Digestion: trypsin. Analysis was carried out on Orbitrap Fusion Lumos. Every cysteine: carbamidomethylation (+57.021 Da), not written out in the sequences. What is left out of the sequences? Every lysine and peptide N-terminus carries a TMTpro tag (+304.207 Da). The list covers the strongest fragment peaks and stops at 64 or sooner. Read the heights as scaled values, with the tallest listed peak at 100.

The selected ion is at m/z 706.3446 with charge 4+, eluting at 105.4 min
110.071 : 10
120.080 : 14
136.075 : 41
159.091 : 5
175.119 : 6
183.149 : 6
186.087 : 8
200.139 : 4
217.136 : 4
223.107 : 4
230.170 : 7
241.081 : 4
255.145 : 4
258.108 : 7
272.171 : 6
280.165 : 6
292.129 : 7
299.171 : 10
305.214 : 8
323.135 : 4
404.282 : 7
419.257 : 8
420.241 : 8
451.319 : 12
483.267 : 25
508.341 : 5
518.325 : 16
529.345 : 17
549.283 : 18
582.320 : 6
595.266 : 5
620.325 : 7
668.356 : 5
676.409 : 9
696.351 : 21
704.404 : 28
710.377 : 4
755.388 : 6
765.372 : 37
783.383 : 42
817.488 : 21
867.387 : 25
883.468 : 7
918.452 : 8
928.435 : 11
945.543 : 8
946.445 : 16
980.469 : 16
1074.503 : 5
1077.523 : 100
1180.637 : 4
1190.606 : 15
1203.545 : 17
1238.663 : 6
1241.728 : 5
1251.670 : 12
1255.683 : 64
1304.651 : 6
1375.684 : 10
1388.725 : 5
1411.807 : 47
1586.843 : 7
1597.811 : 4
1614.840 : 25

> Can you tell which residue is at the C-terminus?
Arginine, R.

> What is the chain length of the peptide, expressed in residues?
21 residues in total.

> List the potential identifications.
- DEFSYQEMIANLPLCSHPNPR (99%)

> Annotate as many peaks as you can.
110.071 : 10 [H immonium]
120.080 : 14 [F immonium]
136.075 : 41 [Y immonium]
159.091 : 5 [n/a]
175.119 : 6 [y1]
183.149 : 6 [n/a]
186.087 : 8 [AN internal]
200.139 : 4 [n/a]
217.136 : 4 [n/a]
223.107 : 4 [n/a]
230.170 : 7 [n/a]
241.081 : 4 [n/a]
255.145 : 4 [y2-NH3]
258.108 : 7 [QE internal]
272.171 : 6 [y2]
280.165 : 6 [n/a]
292.129 : 7 [YQ internal]
299.171 : 10 [IAN internal]
305.214 : 8 [tag ion]
323.135 : 4 [n/a]
404.282 : 7 [n/a]
419.257 : 8 [n/a]
420.241 : 8 [b1]
451.319 : 12 [n/a]
483.267 : 25 [y4]
508.341 : 5 [n/a]
518.325 : 16 [n/a]
529.345 : 17 [n/a]
549.283 : 18 [b2]
582.320 : 6 [n/a]
595.266 : 5 [PLCSH internal]
620.325 : 7 [y5]
668.356 : 5 [a3]
676.409 : 9 [n/a]
696.351 : 21 [b3]
704.404 : 28 [n/a]
710.377 : 4 [n/a]
755.388 : 6 [a4]
765.372 : 37 [b4-H2O]
783.383 : 42 [b4]
817.488 : 21 [n/a]
867.387 : 25 [y7]
883.468 : 7 [n/a]
918.452 : 8 [a5]
928.435 : 11 [b5-H2O]
945.543 : 8 [n/a]
946.445 : 16 [b5]
980.469 : 16 [y8]
1074.503 : 5 [b6]
1077.523 : 100 [y9]
1180.637 : 4 [n/a]
1190.606 : 15 [y10]
1203.545 : 17 [b7]
1238.663 : 6 [n/a]
1241.728 : 5 [n/a]
1251.670 : 12 [n/a]
1255.683 : 64 [n/a]
1304.651 : 6 [y11]
1375.684 : 10 [y12]
1388.725 : 5 [n/a]
1411.807 : 47 [n/a]
1586.843 : 7 [n/a]
1597.811 : 4 [n/a]
1614.840 : 25 [n/a]

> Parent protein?
Spermidine synthase (Srm, Q64674), residues 75 to 95.

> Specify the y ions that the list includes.
y1, y2, y4, y5, y7, y8, y9, y10, y11 and y12.

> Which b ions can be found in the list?
b1, b2, b3, b4, b5, b6 and b7.

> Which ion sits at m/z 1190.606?
m/z: 1190.606 | Ion: y10 | Description: the last 10 residues (LPLCSHPNPR), charge 1+